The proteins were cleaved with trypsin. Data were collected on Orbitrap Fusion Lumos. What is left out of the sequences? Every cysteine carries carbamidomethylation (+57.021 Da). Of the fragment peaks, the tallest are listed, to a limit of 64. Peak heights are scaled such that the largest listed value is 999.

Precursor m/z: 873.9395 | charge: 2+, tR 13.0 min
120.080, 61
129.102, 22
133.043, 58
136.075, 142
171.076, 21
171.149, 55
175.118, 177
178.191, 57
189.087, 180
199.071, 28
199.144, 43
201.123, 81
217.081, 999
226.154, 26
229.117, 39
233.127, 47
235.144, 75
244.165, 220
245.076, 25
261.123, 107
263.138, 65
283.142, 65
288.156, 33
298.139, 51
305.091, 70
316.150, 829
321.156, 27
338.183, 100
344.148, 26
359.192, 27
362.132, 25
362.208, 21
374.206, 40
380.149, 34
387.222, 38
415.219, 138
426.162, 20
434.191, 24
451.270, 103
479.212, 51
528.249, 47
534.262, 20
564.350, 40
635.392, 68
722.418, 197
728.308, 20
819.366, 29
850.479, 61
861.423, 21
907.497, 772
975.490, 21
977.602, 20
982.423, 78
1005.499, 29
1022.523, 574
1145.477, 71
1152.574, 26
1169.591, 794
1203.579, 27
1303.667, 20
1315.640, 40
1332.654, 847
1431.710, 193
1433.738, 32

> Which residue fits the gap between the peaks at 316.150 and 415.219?
The spacing comes out at 99.069. That corresponds to valine (V), residue mass 99.068.

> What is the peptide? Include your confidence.
SEVVYFDGQSALLYR
Conf.: 0.99
Alternatives: none

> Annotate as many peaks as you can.
imm(F) (120.080); imm(Y) (136.075); internal-VV-CO (171.149); y1 (175.118); a2 (189.087); b2-H2O (199.071); internal-VV (199.144); internal-EV-CO (201.123); b2 (217.081); internal-EV (229.117); internal-VY-CO (235.144); internal-VY (263.138); a3 (288.156); b3-H2O (298.139); b3 (316.150); y2-NH3 (321.156); y2 (338.183); internal-VVY (362.208); a4 (387.222); b4 (415.219); internal-YFD (426.162); y3 (451.270); y4 (564.350); y5 (635.392); y6 (722.418); y7 (850.479); y8 (907.497); y9-NH3 (1005.499); y9 (1022.523); y10-NH3 (1152.574); y10 (1169.591); y11-NH3 (1315.640); y11 (1332.654); y12 (1431.710)

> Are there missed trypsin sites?
No site was missed.

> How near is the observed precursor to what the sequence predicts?
Taking 873.9385 as the calculated m/z, the error equals +1.1 ppm.

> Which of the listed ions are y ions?
y1, y2, y3, y4, y5, y6, y7, y8, y9, y10, y11 and y12.